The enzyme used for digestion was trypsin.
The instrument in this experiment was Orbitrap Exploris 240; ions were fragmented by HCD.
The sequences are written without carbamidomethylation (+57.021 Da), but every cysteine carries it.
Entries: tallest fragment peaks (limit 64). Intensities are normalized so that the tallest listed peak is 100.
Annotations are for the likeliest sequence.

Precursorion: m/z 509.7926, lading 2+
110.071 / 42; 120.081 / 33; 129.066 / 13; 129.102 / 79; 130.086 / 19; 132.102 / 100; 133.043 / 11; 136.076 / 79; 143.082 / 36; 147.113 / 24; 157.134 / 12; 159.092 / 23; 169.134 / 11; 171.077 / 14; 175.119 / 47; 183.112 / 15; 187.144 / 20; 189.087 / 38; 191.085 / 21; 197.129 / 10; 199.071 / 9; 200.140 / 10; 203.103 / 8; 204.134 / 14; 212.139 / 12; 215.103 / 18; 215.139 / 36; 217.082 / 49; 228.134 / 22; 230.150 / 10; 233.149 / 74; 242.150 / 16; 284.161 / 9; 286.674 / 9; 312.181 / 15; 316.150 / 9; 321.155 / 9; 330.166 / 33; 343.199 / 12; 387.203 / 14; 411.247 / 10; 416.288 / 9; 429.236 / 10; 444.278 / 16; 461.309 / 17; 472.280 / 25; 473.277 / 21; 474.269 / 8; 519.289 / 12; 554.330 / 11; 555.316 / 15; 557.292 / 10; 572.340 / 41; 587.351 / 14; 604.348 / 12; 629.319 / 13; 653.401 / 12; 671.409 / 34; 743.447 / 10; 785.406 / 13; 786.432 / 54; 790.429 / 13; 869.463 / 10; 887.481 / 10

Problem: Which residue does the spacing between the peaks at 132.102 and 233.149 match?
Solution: Delta = 101.047; match: threonine (T) (residue mass 101.048).

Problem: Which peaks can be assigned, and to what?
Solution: 132.102: y1 +L, 233.149: y2 +T, 230.150: b2 +KT, 444.278: b4 +TL, 572.340: b5 +Q, 286.674: b5 2+, 671.409: b6 +V, 786.432: b7 +D, 887.481: b8 +T, 215.139: y2-H2O, 330.166: y3-H2O, 429.236: y4-H2O, 557.292: y5-H2O, 212.139: b2-H2O, 554.330: b5-H2O, 555.316: b5-NH3, 653.401: b6-H2O, 416.288: a4, 316.150: int VDT, 343.199: int TLQ

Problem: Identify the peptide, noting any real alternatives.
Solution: KTTLQVDTL (99%)